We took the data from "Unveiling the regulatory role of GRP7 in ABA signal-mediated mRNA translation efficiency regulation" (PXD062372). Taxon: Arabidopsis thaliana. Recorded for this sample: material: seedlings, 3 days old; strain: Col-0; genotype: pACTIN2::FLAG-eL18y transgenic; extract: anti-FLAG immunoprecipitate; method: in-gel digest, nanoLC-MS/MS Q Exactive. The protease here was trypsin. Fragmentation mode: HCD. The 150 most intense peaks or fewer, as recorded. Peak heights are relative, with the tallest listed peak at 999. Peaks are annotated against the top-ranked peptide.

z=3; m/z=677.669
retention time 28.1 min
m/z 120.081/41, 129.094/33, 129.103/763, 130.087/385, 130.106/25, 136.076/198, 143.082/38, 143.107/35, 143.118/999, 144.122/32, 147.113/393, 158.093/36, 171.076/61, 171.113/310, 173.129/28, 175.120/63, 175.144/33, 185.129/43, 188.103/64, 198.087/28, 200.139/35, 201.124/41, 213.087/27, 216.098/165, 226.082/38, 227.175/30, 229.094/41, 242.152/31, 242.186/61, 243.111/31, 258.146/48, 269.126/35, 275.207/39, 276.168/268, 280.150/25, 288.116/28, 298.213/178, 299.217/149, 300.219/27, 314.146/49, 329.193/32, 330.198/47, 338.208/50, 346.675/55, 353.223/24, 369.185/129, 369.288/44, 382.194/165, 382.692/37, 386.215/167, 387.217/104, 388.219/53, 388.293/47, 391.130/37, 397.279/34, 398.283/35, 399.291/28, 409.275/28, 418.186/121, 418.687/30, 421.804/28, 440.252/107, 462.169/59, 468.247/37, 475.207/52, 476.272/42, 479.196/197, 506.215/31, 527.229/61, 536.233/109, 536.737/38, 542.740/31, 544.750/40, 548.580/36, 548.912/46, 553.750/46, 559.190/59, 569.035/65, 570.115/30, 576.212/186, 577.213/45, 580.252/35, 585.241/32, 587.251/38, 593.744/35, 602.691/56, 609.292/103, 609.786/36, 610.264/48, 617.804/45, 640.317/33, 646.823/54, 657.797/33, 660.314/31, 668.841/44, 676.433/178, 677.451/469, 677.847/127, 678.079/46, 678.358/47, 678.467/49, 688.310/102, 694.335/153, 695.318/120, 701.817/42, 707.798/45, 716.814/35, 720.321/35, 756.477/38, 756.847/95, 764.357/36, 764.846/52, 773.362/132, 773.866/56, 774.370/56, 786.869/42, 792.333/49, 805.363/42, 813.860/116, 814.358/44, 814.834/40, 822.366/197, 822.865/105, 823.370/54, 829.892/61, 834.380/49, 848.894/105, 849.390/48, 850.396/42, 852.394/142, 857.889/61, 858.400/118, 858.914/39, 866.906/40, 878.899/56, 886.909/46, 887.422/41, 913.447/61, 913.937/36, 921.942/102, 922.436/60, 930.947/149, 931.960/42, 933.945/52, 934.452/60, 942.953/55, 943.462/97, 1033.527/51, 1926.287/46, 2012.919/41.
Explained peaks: 147.113 -> y1 | 275.207 -> y2 | 388.293 -> y3 | 756.477 -> y6 | 930.947 -> y15 2+ | 171.113 -> b2 | 242.152 -> b3 | 764.846 -> b13 2+ | 822.366 -> b14 2+ | 878.899 -> b15 2+ | 942.953 -> b16 2+ | 129.103 -> y1-H2O | 130.087 -> y1-NH3 | 829.892 -> y13-NH3 2+ | 886.909 -> y14-NH3 2+ | 921.942 -> y15-H2O 2+ | 707.798 -> b12-NH3 2+ | 813.860 -> b14-NH3 2+ | 933.945 -> b16-H2O 2+ | 143.118 -> a2 | 314.146 -> internal ANQ | 136.076 -> imm. Y | 130.106 -> y1-H2O M+1 | 144.122 -> a2 M+1 | 814.358 -> b14-NH3 2+ M+1 | 822.865 -> b14 2+ M+1 | 823.370 -> b14 2+ M+2 | 922.436 -> y15-H2O 2+ M+1 | 934.452 -> b16-H2O 2+ M+1 | 943.462 -> b16 2+ M+1
Call: AVANQVVDNYYRPDLKK + a calcium ion in place of two protons (+37.947 Da) (site open), probability 35%